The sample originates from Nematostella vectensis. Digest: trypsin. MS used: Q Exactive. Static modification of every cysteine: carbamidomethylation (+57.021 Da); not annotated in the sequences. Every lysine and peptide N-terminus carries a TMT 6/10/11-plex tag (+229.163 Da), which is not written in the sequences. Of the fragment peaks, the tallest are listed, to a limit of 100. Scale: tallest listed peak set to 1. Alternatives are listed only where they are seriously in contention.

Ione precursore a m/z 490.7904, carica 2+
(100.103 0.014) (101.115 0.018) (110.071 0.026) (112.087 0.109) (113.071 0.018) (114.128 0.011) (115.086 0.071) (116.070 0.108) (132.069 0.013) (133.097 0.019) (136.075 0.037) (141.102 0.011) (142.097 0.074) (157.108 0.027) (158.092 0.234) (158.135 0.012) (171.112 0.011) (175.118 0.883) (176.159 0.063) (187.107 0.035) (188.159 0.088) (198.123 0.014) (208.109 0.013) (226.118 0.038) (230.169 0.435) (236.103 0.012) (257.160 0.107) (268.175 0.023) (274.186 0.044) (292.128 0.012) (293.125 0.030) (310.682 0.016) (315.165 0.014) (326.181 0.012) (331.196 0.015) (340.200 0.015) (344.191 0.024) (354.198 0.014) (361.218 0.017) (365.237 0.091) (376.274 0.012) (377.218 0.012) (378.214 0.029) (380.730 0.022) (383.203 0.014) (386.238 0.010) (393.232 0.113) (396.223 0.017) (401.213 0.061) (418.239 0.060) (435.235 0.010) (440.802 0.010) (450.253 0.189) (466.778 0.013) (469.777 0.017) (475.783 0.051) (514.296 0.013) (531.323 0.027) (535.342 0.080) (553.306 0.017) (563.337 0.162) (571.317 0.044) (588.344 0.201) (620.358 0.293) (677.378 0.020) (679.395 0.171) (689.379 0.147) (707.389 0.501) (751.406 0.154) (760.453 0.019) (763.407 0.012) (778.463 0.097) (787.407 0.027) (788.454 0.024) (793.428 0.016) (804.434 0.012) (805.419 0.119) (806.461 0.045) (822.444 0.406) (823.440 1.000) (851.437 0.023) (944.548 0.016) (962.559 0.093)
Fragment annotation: 175.12 y1 +R, 274.19 y2 +V, 361.22 y3 +S, 418.24 y4 +G, 531.32 y5 +I, 588.34 y6 +G, 393.23 b1 +Y, 450.25 b2 +G, 563.34 b3 +I, 620.36 b4 +G, 707.39 b5 +S, 806.46 b6 +V, 157.11 y1-H2O, 158.09 y1-NH3, 257.16 y2-NH3, 344.19 y3-NH3, 401.21 y4-NH3, 514.30 y5-NH3, 571.32 y6-NH3, 689.38 b5-H2O, 788.45 b6-H2O, 365.24 a1, 535.34 a3, 679.40 a5, 778.46 a6, 171.11 internal GI, 187.11 internal SV, 315.17 internal GIGS, 112.09 imm. R-NH3, 136.08 imm. Y, 230.17 intact tag
Match: YGIGSVR
Certainty: leaning, 75%
Lower-ranked matches: YGLGSVR [doubtful, 25%]
Mass alone cannot separate the I and L versions.